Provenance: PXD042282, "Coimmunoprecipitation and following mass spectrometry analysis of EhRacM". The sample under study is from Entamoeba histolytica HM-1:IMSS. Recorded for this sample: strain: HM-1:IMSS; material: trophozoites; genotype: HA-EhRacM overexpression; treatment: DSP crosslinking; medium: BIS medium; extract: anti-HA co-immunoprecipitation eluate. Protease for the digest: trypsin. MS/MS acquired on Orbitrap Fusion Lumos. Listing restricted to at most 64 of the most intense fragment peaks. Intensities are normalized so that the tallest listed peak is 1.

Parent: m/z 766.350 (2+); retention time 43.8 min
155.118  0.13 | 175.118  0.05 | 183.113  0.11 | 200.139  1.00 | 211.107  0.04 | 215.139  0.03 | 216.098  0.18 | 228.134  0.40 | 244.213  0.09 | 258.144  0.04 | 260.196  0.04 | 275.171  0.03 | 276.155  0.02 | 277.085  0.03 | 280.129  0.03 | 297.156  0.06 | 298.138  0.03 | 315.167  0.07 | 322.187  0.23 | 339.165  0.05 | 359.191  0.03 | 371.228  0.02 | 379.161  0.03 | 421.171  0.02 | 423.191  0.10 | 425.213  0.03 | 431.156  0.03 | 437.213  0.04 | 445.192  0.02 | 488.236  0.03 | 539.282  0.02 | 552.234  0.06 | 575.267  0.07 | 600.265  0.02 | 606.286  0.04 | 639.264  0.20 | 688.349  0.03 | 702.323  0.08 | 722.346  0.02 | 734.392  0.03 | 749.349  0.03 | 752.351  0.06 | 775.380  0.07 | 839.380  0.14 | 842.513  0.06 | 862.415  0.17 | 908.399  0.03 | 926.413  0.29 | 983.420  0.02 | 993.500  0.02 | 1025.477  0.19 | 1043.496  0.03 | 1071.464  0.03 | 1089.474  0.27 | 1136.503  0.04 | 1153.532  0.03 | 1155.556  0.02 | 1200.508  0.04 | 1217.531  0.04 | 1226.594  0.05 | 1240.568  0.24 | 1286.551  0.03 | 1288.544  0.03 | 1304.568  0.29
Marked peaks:
- 276.155: y2 +EK
- 423.191: y3 +M[Oxidation]
- 552.234: y4 +E
- 639.264: y5 +S
- 752.351: y6 +L
- 839.380: y7 +S
- 926.413: y8 +S
- 1089.474: y9 +Y
- 1217.531: y10 +Q
- 1304.568: y11 +S
- 228.134: b2 +NI
- 315.167: b3 +S
- 606.286: b5 +QY
- 258.144: y2-H2O
- 359.191: y3-CH4SO
- 488.236: y4-CH4SO
- 575.267: y5-CH4SO
- 688.349: y6-CH4SO
- 775.380: y7-CH4SO
- 862.415: y8-CH4SO
- 908.399: y8-H2O
- 1025.477: y9-CH4SO
- 1071.464: y9-H2O
- 1153.532: y10-CH4SO
- 1200.508: y10-NH3
- 600.265: y10-H2O^2
- 1240.568: y11-CH4SO
- 1286.551: y11-H2O
- 211.107: b2-NH3
- 297.156: b3-H2O
- 298.138: b3-NH3
- 425.213: b4-H2O
- 200.139: a2
- 216.098: int(SQ)
- 277.085: int(EM[Oxidation])
- 379.161: int(SQY)
Likeliest peptide: NISQYSSLSEM[Oxidation]EK, 0.99
Theoretical neutral mass: 1530.6872 Da; Explained intensity: 76%; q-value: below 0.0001; Protein match: Uncharacterized protein (EHI_023330, C4LUP4); Residues: 470-482; Taxon: Entamoeba histolytica